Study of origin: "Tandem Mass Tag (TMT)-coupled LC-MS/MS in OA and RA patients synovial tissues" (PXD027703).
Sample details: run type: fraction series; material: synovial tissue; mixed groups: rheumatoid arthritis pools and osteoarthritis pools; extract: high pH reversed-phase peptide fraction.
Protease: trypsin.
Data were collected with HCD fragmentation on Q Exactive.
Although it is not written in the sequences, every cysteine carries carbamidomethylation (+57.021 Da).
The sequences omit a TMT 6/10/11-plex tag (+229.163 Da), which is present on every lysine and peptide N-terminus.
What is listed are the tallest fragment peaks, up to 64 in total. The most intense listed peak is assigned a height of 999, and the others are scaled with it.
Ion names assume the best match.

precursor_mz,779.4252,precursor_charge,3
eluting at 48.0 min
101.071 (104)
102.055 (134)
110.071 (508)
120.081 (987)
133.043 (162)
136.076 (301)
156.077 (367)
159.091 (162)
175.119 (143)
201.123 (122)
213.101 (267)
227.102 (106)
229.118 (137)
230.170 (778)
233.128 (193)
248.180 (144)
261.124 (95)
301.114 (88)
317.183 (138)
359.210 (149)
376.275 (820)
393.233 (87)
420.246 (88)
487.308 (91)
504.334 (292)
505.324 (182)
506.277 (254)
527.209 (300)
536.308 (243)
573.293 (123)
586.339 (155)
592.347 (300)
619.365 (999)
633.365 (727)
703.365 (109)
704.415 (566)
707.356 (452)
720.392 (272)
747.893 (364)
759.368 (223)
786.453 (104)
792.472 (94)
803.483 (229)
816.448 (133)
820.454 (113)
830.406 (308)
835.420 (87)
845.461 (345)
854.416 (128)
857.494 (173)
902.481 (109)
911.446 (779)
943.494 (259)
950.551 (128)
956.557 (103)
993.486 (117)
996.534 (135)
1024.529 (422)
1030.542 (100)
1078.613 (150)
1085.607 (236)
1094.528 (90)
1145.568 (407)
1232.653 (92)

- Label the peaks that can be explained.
  619.365 -> b3, 120.081 -> imm(F), 376.275 -> y1, 230.170 -> intact tag, 704.415 -> y4, 1145.568 -> b8, 845.461 -> b5, 527.209 -> int(PEGQD), 504.334 -> y2, 506.277 -> b2, 803.483 -> y5, 1078.613 -> y8, 359.210 -> b1, 102.055 -> imm(E), 950.551 -> y6, 902.481 -> b6, 786.453 -> y5-17, 101.071 -> imm(Q), 1030.542 -> b7, 487.308 -> y2-17, 301.114 -> int(GQD)

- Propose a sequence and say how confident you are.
  EFLPEGQDIGAFVAEQK
Est. probability: 0.99

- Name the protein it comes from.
  Eukaryotic translation initiation factor 4 gamma 1 (EIF4G1, Q04637), residues 1405 to 1421.